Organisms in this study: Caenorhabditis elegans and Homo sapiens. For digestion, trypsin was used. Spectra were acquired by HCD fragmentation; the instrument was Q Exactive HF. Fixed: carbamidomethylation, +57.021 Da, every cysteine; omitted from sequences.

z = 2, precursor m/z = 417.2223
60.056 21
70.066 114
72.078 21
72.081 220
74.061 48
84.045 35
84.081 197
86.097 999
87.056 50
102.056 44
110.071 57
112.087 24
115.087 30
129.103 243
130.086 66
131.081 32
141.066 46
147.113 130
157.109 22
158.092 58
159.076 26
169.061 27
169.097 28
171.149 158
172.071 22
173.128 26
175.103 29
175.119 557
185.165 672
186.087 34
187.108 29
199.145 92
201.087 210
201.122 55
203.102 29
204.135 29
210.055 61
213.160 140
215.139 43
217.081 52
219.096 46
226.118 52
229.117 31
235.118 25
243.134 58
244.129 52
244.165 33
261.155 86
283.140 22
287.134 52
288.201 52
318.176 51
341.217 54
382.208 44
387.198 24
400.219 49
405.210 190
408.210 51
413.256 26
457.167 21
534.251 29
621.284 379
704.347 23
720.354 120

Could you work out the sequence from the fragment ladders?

The uncharged mass of the precursor at m/z 417.2223 (2+) is 832.430 Da.

From the C-terminus, the y series, with water plus one proton (19.018) as its origin:
y1 147.113: +128.095 = K
y2 261.155: +114.042 = N
y3 318.176: +57.021 = G
y4 405.210: +87.034 = S
y5 534.251: +129.041 = E
y6 621.284: +87.033 = S
y7 720.354: +99.070 = V
Taking the last y ion from MH+ leaves 113.08 = L/I

Match = IVSESGNK, mass (calc.) = 832.429 Da. The steps do not tell L from I, so the letters chosen there are not shown by the ladders.

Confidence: 0.99
Fragment annotation: y1 147.113, y2 261.155, y3 318.176, y4 405.210, y5 534.251, y6 621.284, y7 720.354, b2 213.160, y1-18 129.103, y1-17 130.086, y2-17 244.129, y4-18 387.198, a2 185.165, internal VS-18 169.097, internal GN 172.071, internal VS 187.108, internal SE 217.081, V immonium 72.081, E-18 immonium 84.045, K-17 immonium 84.081, L/I immonium 86.097, N immonium 87.056, E immonium 102.056